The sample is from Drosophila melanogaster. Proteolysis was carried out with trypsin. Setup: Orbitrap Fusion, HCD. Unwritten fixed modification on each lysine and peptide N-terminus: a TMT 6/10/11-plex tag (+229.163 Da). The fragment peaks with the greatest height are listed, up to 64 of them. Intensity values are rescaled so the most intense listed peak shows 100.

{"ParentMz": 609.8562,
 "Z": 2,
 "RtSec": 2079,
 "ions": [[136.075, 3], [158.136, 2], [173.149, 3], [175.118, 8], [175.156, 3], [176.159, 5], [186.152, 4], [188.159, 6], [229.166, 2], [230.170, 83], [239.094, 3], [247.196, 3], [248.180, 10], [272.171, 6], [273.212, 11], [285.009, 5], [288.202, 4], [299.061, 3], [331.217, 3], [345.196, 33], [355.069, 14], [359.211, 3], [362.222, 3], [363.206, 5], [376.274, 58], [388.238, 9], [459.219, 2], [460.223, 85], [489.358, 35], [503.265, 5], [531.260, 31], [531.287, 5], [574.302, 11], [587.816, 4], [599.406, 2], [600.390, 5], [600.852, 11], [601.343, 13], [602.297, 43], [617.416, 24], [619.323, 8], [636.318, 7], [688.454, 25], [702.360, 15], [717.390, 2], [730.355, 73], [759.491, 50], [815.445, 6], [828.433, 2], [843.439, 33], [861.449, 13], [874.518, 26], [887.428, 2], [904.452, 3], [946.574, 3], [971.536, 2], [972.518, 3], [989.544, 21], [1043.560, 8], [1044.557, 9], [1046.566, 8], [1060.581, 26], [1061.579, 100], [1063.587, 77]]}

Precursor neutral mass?
1217.698 Da; that is (m/z − 1.00728) times 2.

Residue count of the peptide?
The peptide has 7 residues.

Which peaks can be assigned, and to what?
y1 +K 376.274
y2 +L 489.358
y3 +Q 617.416
y4 +A 688.454
y5 +A 759.491
y6 +D 874.518
b1 +D 345.196
b2 +D 460.223
b3 +A 531.260
b4 +A 602.297
b5 +Q 730.355
b6 +L 843.439
y3-H2O 599.406
y3-NH3 600.390
a3 503.265
a4 574.302
a5 702.360
a6 815.445
p-H2O++ 600.852
p-NH3++ 601.343
tag ion 230.170

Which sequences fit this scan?
1. DDAAQLK, high

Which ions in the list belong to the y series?
y1, y2, y3, y4, y5 and y6.